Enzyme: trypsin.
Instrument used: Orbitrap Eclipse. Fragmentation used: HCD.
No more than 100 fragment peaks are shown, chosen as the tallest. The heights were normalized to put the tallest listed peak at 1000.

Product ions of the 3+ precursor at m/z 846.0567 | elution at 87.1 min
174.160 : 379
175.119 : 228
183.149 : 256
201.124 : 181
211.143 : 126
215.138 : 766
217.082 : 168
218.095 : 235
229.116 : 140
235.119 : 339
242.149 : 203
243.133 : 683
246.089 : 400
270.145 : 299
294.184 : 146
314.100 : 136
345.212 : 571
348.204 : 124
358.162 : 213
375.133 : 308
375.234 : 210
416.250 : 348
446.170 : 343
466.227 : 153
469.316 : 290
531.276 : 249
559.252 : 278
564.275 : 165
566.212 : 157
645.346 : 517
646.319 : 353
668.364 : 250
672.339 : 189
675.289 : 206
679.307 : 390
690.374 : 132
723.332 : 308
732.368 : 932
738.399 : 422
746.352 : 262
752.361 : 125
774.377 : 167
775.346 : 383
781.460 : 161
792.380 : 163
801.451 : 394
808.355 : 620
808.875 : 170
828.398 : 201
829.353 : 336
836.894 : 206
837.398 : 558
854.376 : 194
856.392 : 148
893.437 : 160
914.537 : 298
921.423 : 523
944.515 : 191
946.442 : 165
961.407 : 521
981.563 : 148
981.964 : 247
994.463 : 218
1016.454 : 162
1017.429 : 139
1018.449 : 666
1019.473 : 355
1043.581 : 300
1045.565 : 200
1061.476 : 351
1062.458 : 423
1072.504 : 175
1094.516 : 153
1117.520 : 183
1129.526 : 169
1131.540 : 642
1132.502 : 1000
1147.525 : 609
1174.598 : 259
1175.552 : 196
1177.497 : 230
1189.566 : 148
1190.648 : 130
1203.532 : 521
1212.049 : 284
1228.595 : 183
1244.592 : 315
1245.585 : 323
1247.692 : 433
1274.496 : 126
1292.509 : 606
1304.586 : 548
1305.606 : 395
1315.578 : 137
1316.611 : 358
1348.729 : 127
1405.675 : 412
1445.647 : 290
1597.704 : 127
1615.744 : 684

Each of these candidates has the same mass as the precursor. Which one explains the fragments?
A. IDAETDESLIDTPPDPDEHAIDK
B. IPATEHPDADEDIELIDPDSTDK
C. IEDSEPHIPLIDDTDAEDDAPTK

C
Ion types: b and y; matched: 3 for A, 2 for B and 16 for C.

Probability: 99%
Fragment annotation: 215.138 [a2], 243.133 [b2], 270.145 [APT internal], 345.212 [y3], 348.204 [PHI internal], 358.162 [b3], 416.250 [y4], 531.276 [y5], 775.346 [y7], 808.355 [b7], 829.353 [y8-NH3], 836.894 [b15-H2O²⁺], 856.392 [y16-NH3²⁺], 893.437 [a8], 921.423 [b8], 961.407 [y9], 981.964 [y18²⁺], 1062.458 [y10], 1147.525 [y21²⁺], 1177.497 [y11], 1203.532 [y22-NH3²⁺], 1212.049 [y22²⁺], 1274.496 [y12-H2O], 1292.509 [y12], 1597.704 [y15-H2O], 1615.744 [y15]